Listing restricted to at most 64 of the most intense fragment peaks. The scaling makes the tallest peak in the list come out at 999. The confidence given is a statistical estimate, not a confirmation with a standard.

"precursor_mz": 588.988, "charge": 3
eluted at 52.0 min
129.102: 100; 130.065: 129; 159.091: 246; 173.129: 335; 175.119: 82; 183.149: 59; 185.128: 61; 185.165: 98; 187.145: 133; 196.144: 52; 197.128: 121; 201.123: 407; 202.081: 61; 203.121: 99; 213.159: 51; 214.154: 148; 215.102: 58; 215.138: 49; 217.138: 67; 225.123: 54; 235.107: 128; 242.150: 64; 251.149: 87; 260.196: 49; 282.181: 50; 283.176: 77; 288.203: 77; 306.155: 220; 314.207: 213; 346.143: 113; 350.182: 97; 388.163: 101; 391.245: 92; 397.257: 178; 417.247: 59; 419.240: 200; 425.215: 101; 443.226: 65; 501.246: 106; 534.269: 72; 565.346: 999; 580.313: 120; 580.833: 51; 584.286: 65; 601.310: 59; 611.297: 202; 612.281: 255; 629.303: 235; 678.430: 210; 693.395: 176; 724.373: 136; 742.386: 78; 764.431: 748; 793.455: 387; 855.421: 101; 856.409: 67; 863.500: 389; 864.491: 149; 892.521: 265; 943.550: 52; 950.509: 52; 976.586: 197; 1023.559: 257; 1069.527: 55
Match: QISNWLMVDIPAHLK
Match confidence: very strong, 99%
Mods: none
Calculated mass: 1763.9393 Da
Intensity explained: 62%
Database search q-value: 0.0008
Protein match: Aspartyl/glutamyl-tRNA(Asn/Gln) amidotransferase subunit B (gatB, E6MEU3)
Protein positions: 340-354
Residues whose order the peaks leave open: Q1-I2, S3-N4, P11-A12, L14-K15
Fragment assignments: 129.102 (y1-H2O); 159.091 (imm W); 173.129 (int(IS-CO)); 201.123 (int(IS)); 202.081 (int(SN)); 214.154 (a2); 215.102 (int(VD)); 225.123 (b2-NH3); 242.150 (b2); 251.149 (int(HL)); 260.196 (y2); 282.181 (int(IPA)); 283.176 (y5^2); 306.155 (int(PAH)); 346.143 (int(MVD)); 388.163 (int(SNW)); 397.257 (y3); 419.240 (int(IPAH)); 425.215 (b4-H2O); 443.226 (b4); 501.246 (int(ISNW)); 565.346 (y5); 601.310 (a5); 611.297 (b5-H2O); 612.281 (b5-NH3); 629.303 (b5); 678.430 (y6); 724.373 (b6-H2O); 742.386 (b6); 793.455 (y7); 855.421 (b7-H2O); 856.409 (b7-NH3); 892.521 (y8); 1023.559 (y9)

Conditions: The study's record names Anaerostipes caccae and Pseudoramibacter alactolyticus. The sample: material: cells; time: mid-exponential phase. Digestion of the proteins employed trypsin. Acquired on Q Exactive with HCD.